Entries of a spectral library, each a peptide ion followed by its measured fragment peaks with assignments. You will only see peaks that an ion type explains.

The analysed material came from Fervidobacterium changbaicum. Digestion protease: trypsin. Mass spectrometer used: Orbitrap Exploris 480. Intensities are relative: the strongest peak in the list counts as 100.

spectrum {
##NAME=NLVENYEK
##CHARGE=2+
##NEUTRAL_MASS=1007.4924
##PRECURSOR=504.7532
"MZ","Relative","Annotation"
"129.102","32","y1-H2O"
"130.086","9","y1-NH3"
"136.075","34","imm(Y)"
"147.112","16","y1"
"200.139","100","a2"
"228.134","19","b2"
"258.144","8","y2-H2O"
"276.156","10","y2"
"343.161","11","internal VEN"
"439.218","9","y3"
"553.260","14","y4"
"664.291","15","y5-H2O"
"682.305","38","y5"
"781.370","54","y6"
}
Estimated probability: 0.99

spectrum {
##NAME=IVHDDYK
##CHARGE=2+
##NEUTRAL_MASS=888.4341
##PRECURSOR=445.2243
"MZ","Relative","Annotation"
"129.102","100","y1-H2O"
"130.086","31","y1-NH3"
"136.076","9","imm(Y)"
"147.113","67","y1"
"185.165","24","a2"
"310.177","19","y2"
"339.149","9","y5^2+"
"677.289","19","y5"
}
Estimated probability: 0.95

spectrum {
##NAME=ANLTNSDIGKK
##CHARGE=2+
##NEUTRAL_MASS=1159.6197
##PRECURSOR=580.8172
"MZ","Relative","Annotation"
"129.102","16","y1-H2O"
"130.086","6","y1-NH3"
"147.113","11","y1"
"158.092","8","a2"
"169.061","22","b2-NH3"
"186.087","100","b2"
"186.123","10","internal GK"
"187.144","5","internal LT-CO"
"200.139","10","internal NL-CO"
"215.139","6","internal LT"
"228.134","4","internal NL"
"275.208","3","y2"
"299.171","11","b3"
"317.108","4","internal NSD"
"332.229","17","y3"
"383.195","4","b4-NH3"
"418.156","5","internal TNSD"
"431.735","4","y8^2+"
"445.313","20","y4"
"488.276","7","y9^2+"
"560.339","5","y5"
"572.306","5","precursor-NH3^2+"
"647.371","14","y6"
"744.388","6","y7-NH3"
"761.414","43","y7"
"844.446","4","y8-H2O"
"845.436","6","y8-NH3"
"862.462","72","y8"
"975.546","27","y9"
}
Estimated probability: 0.99

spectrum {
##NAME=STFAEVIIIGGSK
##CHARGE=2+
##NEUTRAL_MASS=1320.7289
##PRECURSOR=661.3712
"MZ","Relative","Annotation"
"120.081","100","imm(F)"
"129.102","27","y1-H2O"
"189.087","20","b2"
"291.169","15","y3"
"318.145","37","b3-H2O"
"348.191","25","y4"
"461.270","35","y5"
"574.356","26","y6"
"687.437","28","y7"
"915.555","34","y9"
"986.586","35","y10"
}
Estimated probability: 0.99

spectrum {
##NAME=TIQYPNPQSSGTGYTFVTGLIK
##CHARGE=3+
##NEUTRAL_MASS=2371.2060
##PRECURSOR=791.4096
"MZ","Relative","Annotation"
"120.081","65","imm(F)"
"136.075","38","imm(Y)"
"147.113","14","y1"
"187.144","100","y3^2+"
"212.103","26","internal PN"
"215.139","45","b2"
"226.119","27","internal PQ"
"260.198","17","y2"
"264.135","16","internal QY-CO"
"292.129","16","internal QY"
"313.150","14","internal PQS"
"343.198","49","b3"
"430.303","17","y4"
"506.260","18","b4"
"531.349","25","y5"
"630.420","16","y6"
"777.479","23","y7"
"819.433","16","y16-H2O^2+"
"819.940","18","y16-H2O^2+ isotope"
"878.535","39","y8"
"925.471","14","y18-NH3^2+"
"1041.594","12","y9"
"1098.618","29","y10"
"1256.700","13","y12"
"1430.752","19","y14"
}
Estimated probability: 0.99